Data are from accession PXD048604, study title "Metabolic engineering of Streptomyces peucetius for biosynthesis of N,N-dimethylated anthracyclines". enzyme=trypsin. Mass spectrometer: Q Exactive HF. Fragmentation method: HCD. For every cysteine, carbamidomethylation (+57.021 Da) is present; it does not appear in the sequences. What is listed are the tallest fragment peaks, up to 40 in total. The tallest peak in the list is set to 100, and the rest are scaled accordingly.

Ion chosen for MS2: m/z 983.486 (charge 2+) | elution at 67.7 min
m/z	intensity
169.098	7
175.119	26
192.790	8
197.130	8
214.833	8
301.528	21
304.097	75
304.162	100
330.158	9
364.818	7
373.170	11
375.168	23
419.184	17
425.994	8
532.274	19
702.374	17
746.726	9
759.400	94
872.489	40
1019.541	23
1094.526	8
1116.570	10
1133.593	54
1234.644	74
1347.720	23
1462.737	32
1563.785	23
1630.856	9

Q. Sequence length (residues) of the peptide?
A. The peptide has 18 residues.

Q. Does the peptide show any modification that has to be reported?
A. No modifications to list.

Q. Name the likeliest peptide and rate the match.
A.
  MGDVTDLTNFIGAVIDER | 99%

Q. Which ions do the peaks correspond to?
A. 175.119 = y1 | 304.162 = y2 | 419.184 = y3 | 532.274 = y4 | 702.374 = y6 | 759.400 = y7 | 872.489 = y8 | 1019.541 = y9 | 1133.593 = y10 | 1234.644 = y11 | 1347.720 = y12 | 1462.737 = y13 | 1563.785 = y14 | 304.097 = b3 | 1116.570 = y10-17 | 373.170 = int. GDVT

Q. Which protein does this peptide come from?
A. L-glutamate gamma-semialdehyde dehydrogenase (pruA, A0ABY6IC57), residues 358 to 375.

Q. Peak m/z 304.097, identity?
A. The ion observed at m/z 304.097 is b3. It represents the first 3 residues (MGD), charge 1+.